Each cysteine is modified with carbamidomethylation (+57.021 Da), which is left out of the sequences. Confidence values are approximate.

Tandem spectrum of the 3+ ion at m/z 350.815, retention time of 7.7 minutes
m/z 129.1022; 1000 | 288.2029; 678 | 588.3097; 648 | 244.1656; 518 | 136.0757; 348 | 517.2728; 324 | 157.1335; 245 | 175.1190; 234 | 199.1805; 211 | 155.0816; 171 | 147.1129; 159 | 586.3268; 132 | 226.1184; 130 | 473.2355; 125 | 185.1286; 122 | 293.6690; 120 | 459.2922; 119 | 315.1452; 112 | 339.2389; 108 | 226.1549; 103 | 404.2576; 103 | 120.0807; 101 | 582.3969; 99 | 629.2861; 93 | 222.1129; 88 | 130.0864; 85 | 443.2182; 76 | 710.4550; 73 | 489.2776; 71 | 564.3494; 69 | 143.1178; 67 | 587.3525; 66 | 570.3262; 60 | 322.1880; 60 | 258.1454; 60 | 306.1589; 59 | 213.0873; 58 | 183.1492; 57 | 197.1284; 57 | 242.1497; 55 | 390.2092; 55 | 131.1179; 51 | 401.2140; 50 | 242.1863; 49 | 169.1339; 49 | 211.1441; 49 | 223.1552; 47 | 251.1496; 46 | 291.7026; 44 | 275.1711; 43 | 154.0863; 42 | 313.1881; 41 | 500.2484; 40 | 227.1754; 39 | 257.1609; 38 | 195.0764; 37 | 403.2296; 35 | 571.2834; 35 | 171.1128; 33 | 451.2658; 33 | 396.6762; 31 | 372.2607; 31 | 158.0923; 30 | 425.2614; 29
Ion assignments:
136.0757 immonium Y
158.0923 y1-NH3
175.1190 y1
222.1129 y3^2+
306.1589 y2
315.1452 y5^2+
396.6762 y6^2+
443.2182 y3
629.2861 y5
Best hit: EEYGEHMR
Certainty: probable, 90%
Molecular formula: C43H63N13O16S
Matched intensity: 13%
Bond coverage: 5 of 7
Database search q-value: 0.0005
Precursor neutral mass: 1049.423 Da
Residues the ladder does not order: G4-E5
Probable second peptide in the scan: LKPGAPLKPK/3 at m/z 350.23, with y1 147.1129, b2 242.1863, y2 244.1656, b3 339.2389, y3 372.2607, b6 564.3494, y5 582.3969, y7 710.4550

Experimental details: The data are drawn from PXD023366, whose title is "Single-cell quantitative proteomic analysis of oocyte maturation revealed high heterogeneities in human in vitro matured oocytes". Sampled organism(s): Homo sapiens. Proteins were cut into peptides with trypsin. The measurements used Q Exactive HF as the mass spectrometer and HCD for fragmentation.